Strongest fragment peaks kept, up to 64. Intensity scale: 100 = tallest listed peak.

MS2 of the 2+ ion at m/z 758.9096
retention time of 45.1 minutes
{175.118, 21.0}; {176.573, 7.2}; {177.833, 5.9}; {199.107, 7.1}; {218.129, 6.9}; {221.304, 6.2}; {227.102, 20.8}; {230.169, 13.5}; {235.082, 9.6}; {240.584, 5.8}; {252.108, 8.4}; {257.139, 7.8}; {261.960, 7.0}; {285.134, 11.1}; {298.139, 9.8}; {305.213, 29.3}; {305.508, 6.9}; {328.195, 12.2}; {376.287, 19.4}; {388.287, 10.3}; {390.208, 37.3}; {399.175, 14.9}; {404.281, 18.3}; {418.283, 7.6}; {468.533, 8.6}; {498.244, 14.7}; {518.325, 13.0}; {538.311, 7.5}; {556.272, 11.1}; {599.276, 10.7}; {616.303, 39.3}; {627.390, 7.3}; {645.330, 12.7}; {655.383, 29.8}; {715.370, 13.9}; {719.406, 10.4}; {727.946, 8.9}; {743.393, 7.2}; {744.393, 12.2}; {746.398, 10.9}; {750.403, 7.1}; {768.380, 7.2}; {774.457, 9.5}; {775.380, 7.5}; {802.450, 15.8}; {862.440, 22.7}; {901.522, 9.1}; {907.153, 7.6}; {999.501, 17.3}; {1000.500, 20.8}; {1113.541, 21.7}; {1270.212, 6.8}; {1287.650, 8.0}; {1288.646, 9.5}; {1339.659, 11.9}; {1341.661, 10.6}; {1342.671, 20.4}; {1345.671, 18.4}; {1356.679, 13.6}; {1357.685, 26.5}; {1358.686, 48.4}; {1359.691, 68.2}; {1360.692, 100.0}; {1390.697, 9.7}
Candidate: (tmtpro)-VNHFVPEAGSR (confidence 99%)
Cleavages seen: 7 of 10; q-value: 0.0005; From protein: Collagen alpha-3(VI) chain (COL6A3, P12111); Protein positions: 1728-1738; Taxon: Homo sapiens; Neutral mass: 1515.805 Da; Order not fixed by the main ion series: P6-E7, A8-S10
Assignments: 616.303: y6, 390.208: y4, 655.383: b3, 305.213: whole tag, 862.440: y8, 1113.541: y10, 175.118: y1, 1000.500: y9 iso1, 376.287: a1, 404.281: b1, 999.501: y9, 802.450: b4, 399.175: internal NHF, 498.244: internal NHFV, 715.370: y7, 518.325: b2, 599.276: y6-17, 298.139: internal PEA, 774.457: a4, 901.522: b5, 627.390: a3, 750.403: parent-17^2+

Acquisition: The sample comes from Homo sapiens. Sample conditions: strain: IMR-90; material: lung fibroblast culture supernatant (secretome); method: TMT multiplexed, Orbitrap Fusion Lumos; extract: tryptic peptides. The protease used was trypsin.